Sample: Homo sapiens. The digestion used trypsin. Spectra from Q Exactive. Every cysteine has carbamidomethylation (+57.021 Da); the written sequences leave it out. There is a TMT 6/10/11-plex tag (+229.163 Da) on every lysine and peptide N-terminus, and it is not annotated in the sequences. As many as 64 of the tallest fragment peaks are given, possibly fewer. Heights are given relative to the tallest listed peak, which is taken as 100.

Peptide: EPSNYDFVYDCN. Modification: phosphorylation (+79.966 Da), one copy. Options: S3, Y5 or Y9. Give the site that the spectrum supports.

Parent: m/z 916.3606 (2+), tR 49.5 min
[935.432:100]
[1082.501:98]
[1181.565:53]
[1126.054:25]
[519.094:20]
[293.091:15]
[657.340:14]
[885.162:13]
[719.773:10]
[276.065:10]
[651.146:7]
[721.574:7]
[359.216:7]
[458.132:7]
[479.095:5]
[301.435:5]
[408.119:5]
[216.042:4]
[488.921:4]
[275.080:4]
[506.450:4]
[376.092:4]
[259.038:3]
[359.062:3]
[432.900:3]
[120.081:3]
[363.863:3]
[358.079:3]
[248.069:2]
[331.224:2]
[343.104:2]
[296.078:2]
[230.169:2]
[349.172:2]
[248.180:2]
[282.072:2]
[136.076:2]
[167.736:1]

Fits Y9, not Y5: b6 at 935.432, b7 at 1082.501 and b8 at 1181.565. The site that agrees with b6 at 935.432, b7 at 1082.501 and b8 at 1181.565 is Y9 and not S3. The site is Y9, that is, EPSNYDFVY[Phospho]DCN.

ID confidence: secure, 99%
Peaks accounted for:
immonium F: 120.08
immonium Y: 136.08
immonium Y(ph): 216.04
tag ion: 230.17
y2-H2O: 275.08
y2-NH3: 276.07
y2: 293.09
int(VY[Phospho]): 343.10
int(Y[Phospho]D): 359.06
b1: 359.22
y3: 408.12
int(VY[Phospho]D): 458.13
int(Y[Phospho]DC): 519.09
y4: 651.15
b4: 657.34
b6: 935.43
b7: 1082.50
b8: 1181.57